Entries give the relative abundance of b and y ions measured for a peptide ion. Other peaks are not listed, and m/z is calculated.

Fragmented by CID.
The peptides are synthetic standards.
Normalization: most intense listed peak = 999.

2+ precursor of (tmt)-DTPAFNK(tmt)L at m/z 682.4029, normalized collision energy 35
345.197 529 b(1)
446.245 420 b(2)
459.784 40 y(6)++
489.360 110 y(2)
510.308 30 y(7)++
543.298 30 b(3)
603.403 330 y(3)
614.335 150 b(4)
616.856 559 b(7)++
750.471 120 y(4)
761.403 130 b(5)
821.508 70 y(5)
875.446 100 b(6)
918.561 999 y(6)
1019.609 460 y(7)

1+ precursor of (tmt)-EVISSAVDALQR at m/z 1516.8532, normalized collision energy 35
458.281 90 b(2)
487.299 829 y(4)
571.365 120 b(3)
602.326 60 y(5)
658.397 160 b(4)
701.394 10 y(6)
745.429 160 b(5)
772.431 50 y(7)
816.466 300 b(6)
859.463 90 y(8)
915.535 300 b(7)
946.495 60 y(9)
1030.562 999 b(8)
1059.579 80 y(10)
1101.599 619 b(9)
1158.648 789 y(11)
1214.683 629 b(10)
1342.742 679 b(11)

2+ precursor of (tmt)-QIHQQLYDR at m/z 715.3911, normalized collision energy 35
290.146 20 y(2)
358.229 509 b(1)
368.719 30 b(4)++
432.748 100 b(5)++
453.209 190 y(3)
471.313 380 b(2)
480.238 100 y(7)++
489.290 220 b(6)++
536.780 50 y(8)++
566.293 230 y(4)
570.822 120 b(7)++
608.372 400 b(3)
628.335 370 b(8)++
694.352 310 y(5)
736.430 210 b(4)
822.410 180 y(6)
864.489 230 b(5)
959.469 669 y(7)
977.573 120 b(6)
1072.553 370 y(8)
1140.636 180 b(7)
1255.663 999 b(8)

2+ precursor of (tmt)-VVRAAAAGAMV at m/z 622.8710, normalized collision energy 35
249.127 70 y(2)
320.164 20 y(3)
329.239 50 b(1)
363.745 20 b(5)++
399.263 50 b(6)++
428.307 20 b(2)
434.782 60 b(7)++
463.293 220 b(8)++
498.811 829 b(9)++
564.331 999 b(10)++
584.408 40 b(3)
590.297 60 y(7)
655.445 20 b(4)
661.334 10 y(8)
726.482 50 b(5)
797.519 60 b(6)
817.435 40 y(9)
868.557 70 b(7)
916.503 100 y(10)
925.578 80 b(8)
996.615 320 b(9)
1127.656 40 b(10)

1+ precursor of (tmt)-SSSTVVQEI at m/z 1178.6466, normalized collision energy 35
404.234 30 b(2)
491.266 80 b(3)
592.314 300 b(4)
691.382 769 b(5)
790.451 809 b(6)
918.509 649 b(7)
1047.552 999 b(8)

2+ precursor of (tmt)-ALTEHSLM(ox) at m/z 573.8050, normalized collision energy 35
166.053 38 y(1)
279.137 135 y(2)
301.207 19 b(1)
366.169 96 y(3)
391.224 327 b(5)++
414.291 38 b(2)
434.740 999 b(6)++
491.282 500 b(7)++
503.228 77 y(4)
515.339 77 b(3)
644.382 288 b(4)
733.319 19 y(6)
781.441 442 b(5)
868.473 269 b(6)
981.557 58 b(7)

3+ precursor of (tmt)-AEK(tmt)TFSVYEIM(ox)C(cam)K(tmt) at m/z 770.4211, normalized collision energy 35
301.207 49 b(1)
342.175 49 y(3)++
376.276 393 y(1)
394.258 65 b(3)++
398.717 98 y(4)++
430.250 115 b(2)
444.781 65 b(4)++
463.238 33 y(5)++
518.316 229 b(5)++
536.306 557 y(2)
544.770 65 y(6)++
561.832 688 b(6)++
594.304 16 y(7)++
611.366 982 b(7)++
637.820 33 y(8)++
683.342 442 y(3)
692.897 999 b(8)++
711.354 16 y(9)++
757.419 868 b(9)++
761.878 131 y(10)++
787.508 16 b(3)
796.426 295 y(4)
813.961 835 b(10)++
887.479 246 b(11)++
888.555 246 b(4)
925.468 197 y(5)
940.507 115 y(11)++
967.494 164 b(12)++
1005.028 33 y(12)++
1035.624 98 b(5)
1088.532 246 y(6)
1122.656 33 b(6)
1187.600 33 y(7)
1221.724 82 b(7)
1274.632 65 y(8)
1384.788 262 b(8)
1513.830 65 b(9)
1626.914 33 b(10)

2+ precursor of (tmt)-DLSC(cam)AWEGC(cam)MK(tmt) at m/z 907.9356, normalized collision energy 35
345.197 300 b(1)
376.276 240 y(1)
427.209 20 y(5)++
458.281 220 b(2)
507.316 130 y(2)
545.313 210 b(3)
635.783 20 y(8)++
667.347 140 y(3)
679.299 40 y(9)++
705.344 240 b(4)
724.368 999 y(4)
776.381 490 b(5)
853.411 599 y(5)
962.460 420 b(6)
1039.490 480 y(6)
1091.503 599 b(7)
1110.527 300 y(7)
1148.524 80 b(8)
1270.558 240 y(8)
1308.555 110 b(9)
1357.590 270 y(9)
1439.595 140 b(10)
1470.674 210 y(10)

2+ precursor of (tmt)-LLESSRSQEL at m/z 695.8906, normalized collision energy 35
343.254 300 b(1)
456.338 240 b(2)
458.277 210 b(6)++
476.235 10 y(4)
501.793 100 b(7)++
565.822 200 b(8)++
585.381 450 b(3)
630.343 999 b(9)++
632.336 70 y(5)
672.413 190 b(4)
719.368 70 y(6)
759.445 120 b(5)
806.400 410 y(7)
915.546 40 b(6)
935.443 300 y(8)
1002.578 20 b(7)
1048.527 490 y(9)
1130.637 20 b(8)

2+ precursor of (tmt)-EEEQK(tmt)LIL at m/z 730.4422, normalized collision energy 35
358.270 20 y(3)
359.213 60 b(1)
486.818 30 y(6)++
488.255 70 b(2)
551.339 190 y(7)++
608.353 599 b(6)++
617.298 400 b(3)
664.895 999 b(7)++
715.528 60 y(4)
745.357 20 b(4)
843.586 50 y(5)
972.629 60 y(6)
1101.672 50 y(7)
1102.615 20 b(5)

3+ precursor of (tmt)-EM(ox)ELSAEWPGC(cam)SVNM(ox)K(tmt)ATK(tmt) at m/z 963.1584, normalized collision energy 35
833.955 999 y(11)++
926.994 500 y(12)++
1035.487 333 b(7)
1070.550 166 y(15)++
1127.092 166 y(16)++
1221.566 500 b(8)

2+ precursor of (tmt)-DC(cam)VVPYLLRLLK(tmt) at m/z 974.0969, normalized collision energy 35
345.197 100 b(1)
376.276 160 y(1)
489.360 40 y(2)
505.228 210 b(2)
602.444 70 y(3)
604.296 360 b(3)
622.918 70 y(8)++
672.452 60 y(9)++
673.379 60 b(9)++
703.365 390 b(4)
721.987 20 y(10)++
729.921 50 b(10)++
758.545 50 y(4)
786.463 80 b(11)++
800.417 20 b(5)
802.002 999 y(11)++
871.629 70 y(5)
963.481 10 b(6)
984.713 40 y(6)
1076.565 40 b(7)
1147.776 30 y(7)
1189.649 40 b(8)
1244.829 819 y(8)
1343.898 180 y(9)
1345.750 40 b(9)
1442.966 60 y(10)
1458.834 20 b(10)
1571.918 80 b(11)
1602.997 110 y(11)

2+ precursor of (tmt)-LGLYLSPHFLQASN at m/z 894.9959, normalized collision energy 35
343.254 20 b(1)
400.276 30 b(2)
419.188 30 y(4)
513.360 80 b(3)
532.273 40 y(5)
555.829 330 b(8)++
629.363 619 b(9)++
676.423 130 b(4)
679.341 40 y(6)
685.905 599 b(10)++
695.362 20 y(12)++
749.935 849 b(11)++
785.453 999 b(12)++
789.507 280 b(5)
816.400 80 y(7)
828.969 320 b(13)++
876.539 609 b(6)
913.453 140 y(8)
973.592 30 b(7)
1000.485 80 y(9)
1110.651 250 b(8)
1113.569 30 y(10)
1257.719 200 b(9)
1276.632 40 y(11)
1370.803 180 b(10)
1446.738 20 y(13)